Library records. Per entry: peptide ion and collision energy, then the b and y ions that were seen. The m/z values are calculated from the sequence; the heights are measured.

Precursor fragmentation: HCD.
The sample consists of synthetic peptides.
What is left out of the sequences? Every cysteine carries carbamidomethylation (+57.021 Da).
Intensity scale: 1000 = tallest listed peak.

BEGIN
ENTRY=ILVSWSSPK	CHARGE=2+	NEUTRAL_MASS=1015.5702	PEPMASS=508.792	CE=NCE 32
质荷比 | 相对强度 | 归属
----- | ----- | -----
790.409 | 1000 | y7
691.341 | 500 | y6
227.175 | 440 | b2
244.166 | 250 | y2
903.493 | 250 | y8
604.309 | 110 | y5
331.198 | 100 | y3
418.230 | 90 | y4
147.113 | 40 | y1
326.244 | 20 | b3
END

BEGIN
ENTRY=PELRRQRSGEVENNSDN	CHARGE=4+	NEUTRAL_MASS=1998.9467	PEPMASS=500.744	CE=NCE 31
质荷比 | 相对强度 | 归属
----- | ----- | -----
623.305 | 1000 | b16+++
555.952 | 630 | b14+++
517.938 | 500 | b13+++
133.061 | 340 | y1
584.963 | 170 | b15+++
479.923 | 120 | b12+++
248.088 | 80 | y2
776.403 | 80 | b13++
719.381 | 60 | b12++
436.909 | 50 | b11+++
833.424 | 50 | b14++
403.886 | 40 | b10+++
605.326 | 20 | b10++
654.860 | 20 | b11++
END

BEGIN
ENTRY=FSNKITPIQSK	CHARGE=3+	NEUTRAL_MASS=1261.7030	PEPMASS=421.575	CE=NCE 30
质荷比 | 相对强度 | 归属
----- | ----- | -----
572.340 | 1000 | y5
286.674 | 400 | y5++
673.388 | 390 | y6
362.203 | 230 | y3
234.145 | 170 | y2
475.287 | 170 | y4
558.325 | 170 | y10++
786.472 | 170 | y7
590.330 | 130 | b5
477.246 | 110 | b4
691.377 | 90 | b6
235.108 | 80 | b2
346.192 | 60 | b6++
147.113 | 50 | y1
457.787 | 50 | y8++
337.198 | 40 | y6++
394.719 | 40 | b7++
514.809 | 40 | y9++
END

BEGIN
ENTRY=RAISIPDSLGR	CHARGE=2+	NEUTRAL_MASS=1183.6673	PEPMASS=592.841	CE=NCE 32
质荷比 | 相对强度 | 归属
----- | ----- | -----
432.257 | 1000 | y4
753.425 | 765 | b7
175.119 | 177 | y1
541.346 | 177 | b5
644.336 | 177 | y6
1028.573 | 177 | y10
840.457 | 118 | b8
1010.563 | 118 | b10
844.452 | 59 | y8
953.541 | 59 | b9
957.536 | 59 | y9
END

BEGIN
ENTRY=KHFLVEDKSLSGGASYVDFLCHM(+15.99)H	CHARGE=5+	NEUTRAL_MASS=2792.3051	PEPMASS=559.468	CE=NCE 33
质荷比 | 相对强度 | 归属
----- | ----- | -----
156.077 | 1000 | y1
537.728 | 880 | y8++
488.194 | 810 | y7++
600.202 | 590 | y4
430.681 | 530 | y6++
266.161 | 470 | b2
440.171 | 400 | y3
526.314 | 370 | b4
413.230 | 350 | b3
713.286 | 320 | y5
303.112 | 310 | y2
975.381 | 290 | y7
662.776 | 250 | y10++
619.260 | 240 | y9++
625.382 | 240 | b5
357.147 | 220 | y5++
699.872 | 190 | b13++
860.354 | 170 | y6
735.391 | 150 | b14++
778.907 | 110 | b15++
869.452 | 110 | b7
313.195 | 100 | b5++
1074.450 | 90 | y8
300.604 | 80 | y4++
754.425 | 80 | b6
263.660 | 70 | b4++
442.186 | 70 | y10+++
413.176 | 50 | y9+++
542.793 | 50 | b9++
599.335 | 50 | b10++
642.294 | 50 | y17+++
642.851 | 50 | b11++
671.362 | 50 | b12++
435.229 | 40 | b7++
499.277 | 40 | b8++
519.607 | 40 | b15+++
220.589 | 30 | y3++
358.821 | 30 | y8+++
377.716 | 30 | b6++
466.917 | 30 | b13+++
207.118 | 20 | b3++
490.596 | 20 | b14+++
785.388 | 20 | b21+++
798.832 | 20 | y14++
997.547 | 20 | b8
END

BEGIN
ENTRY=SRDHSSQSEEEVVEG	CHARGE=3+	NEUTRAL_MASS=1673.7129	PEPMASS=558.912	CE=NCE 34
质荷比 | 相对强度 | 归属
----- | ----- | -----
636.758 | 1000 | b11++
572.237 | 520 | b10++
507.715 | 230 | b9++
686.292 | 140 | b12++
1272.509 | 130 | b11
205.082 | 100 | y2
798.349 | 100 | b7
399.678 | 80 | b7++
496.226 | 70 | b4
443.194 | 60 | b8++
1143.466 | 60 | b10
885.381 | 50 | b8
1014.424 | 50 | b9
359.167 | 40 | b3
583.258 | 40 | b5
670.290 | 40 | b6
1371.577 | 30 | b12
304.150 | 20 | y3
END

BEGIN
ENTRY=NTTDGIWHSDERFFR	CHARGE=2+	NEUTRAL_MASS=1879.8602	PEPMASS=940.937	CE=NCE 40
质荷比 | 相对强度 | 归属
----- | ----- | -----
175.119 | 1000 | y1
725.355 | 1000 | y11++
754.399 | 500 | y5
216.098 | 470 | b2
469.256 | 460 | y3
640.302 | 390 | y9++
547.262 | 270 | y8++
322.187 | 210 | y2
489.194 | 170 | b5
625.357 | 150 | y4
956.458 | 120 | y7
432.173 | 80 | b4
478.733 | 80 | y7++
602.278 | 80 | b6
869.426 | 80 | y6
1093.517 | 80 | y8
317.146 | 60 | b3
END

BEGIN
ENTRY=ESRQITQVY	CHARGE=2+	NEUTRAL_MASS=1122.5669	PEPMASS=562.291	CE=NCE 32
质荷比 | 相对强度 | 归属
----- | ----- | -----
182.081 | 1000 | y1
843.432 | 950 | b7
715.373 | 240 | b6
942.500 | 240 | b8
281.150 | 200 | y2
614.326 | 180 | b5
217.082 | 140 | b2
422.220 | 120 | b7++
501.242 | 70 | b4
358.190 | 50 | b6++
END

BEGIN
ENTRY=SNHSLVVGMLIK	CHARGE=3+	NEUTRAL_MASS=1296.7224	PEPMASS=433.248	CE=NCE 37
质荷比 | 相对强度 | 归属
----- | ----- | -----
147.113 | 1000 | y1
561.343 | 787 | y5
426.173 | 575 | b4
260.197 | 489 | y2
339.141 | 404 | b3
539.257 | 383 | b5
660.411 | 319 | y6
373.281 | 255 | y3
638.326 | 213 | b6
504.321 | 85 | y4
END

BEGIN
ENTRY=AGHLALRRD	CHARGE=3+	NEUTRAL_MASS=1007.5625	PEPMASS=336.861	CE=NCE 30
质荷比 | 相对强度 | 归属
----- | ----- | -----
372.230 | 1000 | y6++
469.270 | 430 | y8++
440.759 | 220 | y7++
315.688 | 210 | y5++
266.125 | 50 | b3
129.066 | 40 | b2
290.146 | 30 | y2
280.169 | 20 | y4++
379.209 | 20 | b4
630.368 | 20 | y5
743.452 | 10 | y6
END

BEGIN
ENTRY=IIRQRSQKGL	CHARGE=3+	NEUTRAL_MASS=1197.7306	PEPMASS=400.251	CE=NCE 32
质荷比 | 相对强度 | 归属
----- | ----- | -----
543.331 | 1000 | y9++
505.815 | 430 | b8++
132.102 | 230 | y1
534.325 | 200 | b9++
441.767 | 180 | b7++
189.123 | 120 | y2
486.789 | 60 | y8++
334.222 | 50 | b5++
377.738 | 40 | b6++
317.218 | 30 | y3
383.277 | 30 | b3
227.175 | 20 | b2
754.468 | 20 | b6
882.527 | 20 | b7
END

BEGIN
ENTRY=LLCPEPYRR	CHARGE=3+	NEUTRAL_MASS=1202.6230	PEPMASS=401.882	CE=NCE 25
质荷比 | 相对强度 | 归属
----- | ----- | -----
489.235 | 1000 | y7++
409.219 | 360 | y6++
545.777 | 330 | y8++
296.172 | 70 | y4++
227.175 | 60 | b2
175.119 | 30 | y1
591.336 | 30 | y4
360.693 | 20 | y5++
387.206 | 20 | b3
END

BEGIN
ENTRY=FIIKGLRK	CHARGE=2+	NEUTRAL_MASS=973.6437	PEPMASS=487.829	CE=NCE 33
质荷比 | 相对强度 | 归属
----- | ----- | -----
601.414 | 1000 | y5
714.498 | 910 | y6
473.319 | 890 | y4
261.160 | 650 | b2
357.753 | 270 | y6++
301.211 | 170 | y5++
147.113 | 140 | y1
374.244 | 30 | b3
303.214 | 20 | y2
414.776 | 20 | b7++
416.298 | 20 | y3
END

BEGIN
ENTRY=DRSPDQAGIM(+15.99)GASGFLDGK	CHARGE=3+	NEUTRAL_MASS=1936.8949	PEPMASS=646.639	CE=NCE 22
质荷比 | 相对强度 | 归属
----- | ----- | -----
851.426 | 1000 | y9
827.364 | 830 | b8
499.734 | 691 | y10++
998.461 | 670 | y10
723.367 | 585 | y7
544.245 | 575 | b10++
940.448 | 511 | b9
470.728 | 458 | b9++
414.186 | 340 | b8++
636.335 | 340 | y6
770.343 | 340 | b7
572.756 | 245 | b11++
608.275 | 234 | b12++
556.276 | 223 | y11++
699.306 | 192 | b6
794.404 | 170 | y8
319.161 | 149 | y3
584.787 | 149 | y12++
204.134 | 138 | y2
651.791 | 138 | b13++
620.306 | 128 | y13++
385.675 | 106 | b7++
432.245 | 96 | y4
571.247 | 85 | b5
579.314 | 64 | y5
1168.567 | 64 | y12
350.156 | 53 | b6++
753.836 | 53 | b15++
810.378 | 53 | b16++
359.167 | 43 | b3
1087.484 | 43 | b10
272.135 | 32 | b2
680.302 | 32 | b14++
833.891 | 32 | y17++
867.891 | 32 | b17++
1111.545 | 32 | y11
397.706 | 21 | y8++
426.217 | 21 | y9++
790.375 | 21 | y16++
147.113 | 11 | y1
362.187 | 11 | y7++
1144.505 | 11 | b11
1239.604 | 11 | y13
END